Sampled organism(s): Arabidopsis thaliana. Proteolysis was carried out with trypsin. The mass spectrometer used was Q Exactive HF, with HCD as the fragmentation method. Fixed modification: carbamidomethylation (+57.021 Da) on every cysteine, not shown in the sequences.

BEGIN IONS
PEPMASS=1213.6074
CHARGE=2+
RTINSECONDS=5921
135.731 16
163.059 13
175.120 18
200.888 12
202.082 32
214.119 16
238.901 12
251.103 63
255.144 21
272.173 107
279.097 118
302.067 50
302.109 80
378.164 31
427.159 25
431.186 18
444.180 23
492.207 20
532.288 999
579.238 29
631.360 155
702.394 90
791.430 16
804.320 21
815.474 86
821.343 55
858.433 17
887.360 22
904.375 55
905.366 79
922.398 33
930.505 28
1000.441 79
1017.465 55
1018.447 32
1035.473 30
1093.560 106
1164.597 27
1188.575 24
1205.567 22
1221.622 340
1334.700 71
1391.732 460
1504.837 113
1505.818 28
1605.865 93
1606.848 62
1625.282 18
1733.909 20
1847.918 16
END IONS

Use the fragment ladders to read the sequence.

Since the precursor at m/z 1213.6074 has charge 2+, its neutral mass is 2425.200 Da.

The y series is read from the C-terminus and starts from water plus a proton (19.018):
y1 175.120: +156.102 = R
y2 272.173: +97.053 = P
y4 532.288: +260.115 = a gap consistent with L/I + M(+15.99), or P + Y
y5 631.360: +99.072 = V
y6 702.394: +71.034 = A
y7 815.474: +113.080 = L/I
y8 930.505: +115.031 = D
y9 1093.560: +163.055 = Y
y10 1164.597: +71.037 = A
y11 1221.622: +57.025 = G
y12 1334.700: +113.078 = L/I
y13 1391.732: +57.032 = G
y15 1605.865: +214.133 = a gap consistent with L/I + T
y16 1733.909: +128.044 = Q
Taking the last y ion from MH+ leaves 692.30 = an unassigned stretch

We read the b series from the N-terminus, starting from a proton (1.007):
b2 279.097: +278.090 = a gap consistent with D + Y, or F + M, or M + M(+15.99)
b3 378.164: +99.067 = V
b4 492.207: +114.043 = N
b5 579.238: +87.031 = S
b7 821.343: +242.105 = a gap consistent with N + Q
b8 922.398: +101.055 = T
b9 1035.473: +113.075 = L/I
b11 1205.567: +170.094 = a gap consistent with A + V, or G + L/I

Across the two ladders, b 579.238 to the complement of y 1733.909: 114.07 = N

Reading, N- to C-terminus: {278.090}VNSNQTLGLGAYDLAV{260.115}PR (unresolved stretches are given as masses). Read L as L or I.

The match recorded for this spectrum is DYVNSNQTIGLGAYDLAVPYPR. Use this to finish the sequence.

DY weighs 278.090, for the gap of 278.090.
PY weighs 260.116, for the gap of 260.115.
Calculated mass 2425.191 Da; observed 2425.200 Da.

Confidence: very high, 99%
Ions assigned: 175.12 (y1+); 202.08 (internal-NS); 214.12 (internal-VN); 251.10 (a2+); 255.14 (y2-NH3+); 272.17 (y2+); 279.10 (b2+); 378.16 (b3+); 431.19 (internal-SNQT); 444.18 (internal-NSNQ); 492.21 (b4+); 532.29 (y4+); 579.24 (b5+); 631.36 (y5+); 702.39 (y6+); 804.32 (b7-NH3+); 815.47 (y7+); 821.34 (b7+); 904.38 (b8-H2O+); 905.37 (b8-NH3+); 922.40 (b8+); 930.51 (y8+); 1017.47 (b9-H2O+); 1018.45 (b9-NH3+); 1035.47 (b9+); 1093.56 (y9+); 1164.60 (y10+); 1188.58 (b11-NH3+); 1205.57 (b11+); 1221.62 (y11+); 1334.70 (y12+); 1391.73 (y13+); 1504.84 (y14+); 1605.87 (y15+); 1733.91 (y16+)